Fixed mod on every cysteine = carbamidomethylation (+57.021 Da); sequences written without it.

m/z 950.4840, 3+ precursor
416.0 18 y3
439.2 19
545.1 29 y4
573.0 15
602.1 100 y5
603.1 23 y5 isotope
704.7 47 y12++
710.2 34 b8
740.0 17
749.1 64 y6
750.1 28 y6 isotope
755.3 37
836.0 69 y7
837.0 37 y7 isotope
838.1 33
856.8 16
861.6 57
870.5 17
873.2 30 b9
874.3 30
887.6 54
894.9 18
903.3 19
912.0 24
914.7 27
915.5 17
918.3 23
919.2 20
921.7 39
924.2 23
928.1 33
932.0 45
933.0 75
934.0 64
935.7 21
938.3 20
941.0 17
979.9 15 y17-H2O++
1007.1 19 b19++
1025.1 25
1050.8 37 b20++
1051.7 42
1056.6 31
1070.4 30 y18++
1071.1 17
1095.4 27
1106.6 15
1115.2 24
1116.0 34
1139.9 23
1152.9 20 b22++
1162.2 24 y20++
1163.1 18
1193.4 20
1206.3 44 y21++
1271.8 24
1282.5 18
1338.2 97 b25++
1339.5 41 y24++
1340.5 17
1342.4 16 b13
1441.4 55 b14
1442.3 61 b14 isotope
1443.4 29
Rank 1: GNPGISALYDQLLVSEDLQSFGEQLR
Posterior probability: 0.90
PTMs: none; Chemical formula: C125H197N33O43; Bond coverage: 13 of 25; Measured neutral mass: 2848.430 Da; Residues whose order the peaks leave open: G1-N2, P3-I5, A7-L8, D10-L13, S15-Q19, Q24-L25

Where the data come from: Peptides were produced with trypsin as the protease. Precursor fragmentation: CID. The fragment scans are low resolution (about ±0.5 m/z).